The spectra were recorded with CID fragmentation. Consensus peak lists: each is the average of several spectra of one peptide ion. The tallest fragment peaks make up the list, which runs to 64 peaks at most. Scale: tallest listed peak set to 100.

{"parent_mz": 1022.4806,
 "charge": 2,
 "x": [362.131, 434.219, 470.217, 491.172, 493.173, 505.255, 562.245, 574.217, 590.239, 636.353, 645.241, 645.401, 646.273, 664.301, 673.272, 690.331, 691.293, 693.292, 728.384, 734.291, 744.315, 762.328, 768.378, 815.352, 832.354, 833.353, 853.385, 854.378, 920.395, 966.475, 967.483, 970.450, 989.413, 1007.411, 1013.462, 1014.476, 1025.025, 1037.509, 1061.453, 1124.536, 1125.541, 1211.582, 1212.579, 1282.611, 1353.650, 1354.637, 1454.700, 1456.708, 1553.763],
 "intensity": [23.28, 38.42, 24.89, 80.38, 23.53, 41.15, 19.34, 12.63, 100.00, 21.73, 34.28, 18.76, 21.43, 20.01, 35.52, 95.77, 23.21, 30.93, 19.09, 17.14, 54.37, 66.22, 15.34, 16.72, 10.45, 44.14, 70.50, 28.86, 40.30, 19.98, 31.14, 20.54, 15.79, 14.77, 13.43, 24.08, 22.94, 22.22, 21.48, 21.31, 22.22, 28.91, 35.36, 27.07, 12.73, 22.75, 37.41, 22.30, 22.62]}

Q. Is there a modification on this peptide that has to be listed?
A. Yes, record oxidation on M1.

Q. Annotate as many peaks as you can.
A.
b3: 362.131
y4: 434.219
b4: 491.172
y5: 505.255
a5: 562.245
b5: 590.239
b6-H2O: 673.272
y7: 690.331
b6: 691.293
b7-H2O: 744.315
b7: 762.328
y16-H2O++: 768.378
b8-H2O: 815.352
b8: 833.353
y8: 853.385
y8 M+1: 854.378
b9: 920.395
y9: 966.475
b10-H2O: 989.413
b10: 1007.411
precursor-H2O++: 1013.462
y10: 1037.509
y11: 1124.536
y11 M+1: 1125.541
y12: 1211.582
y12 M+1: 1212.579
y13: 1282.611
y14: 1353.650
b13: 1354.637
y15: 1454.700
y16: 1553.763

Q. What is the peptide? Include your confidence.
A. M[Oxidation]DVEVTAASSALYGQAETGK (prob. 0.99)

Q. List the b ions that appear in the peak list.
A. b3, b4, b5, b6, b7, b8, b9, b10 and b13.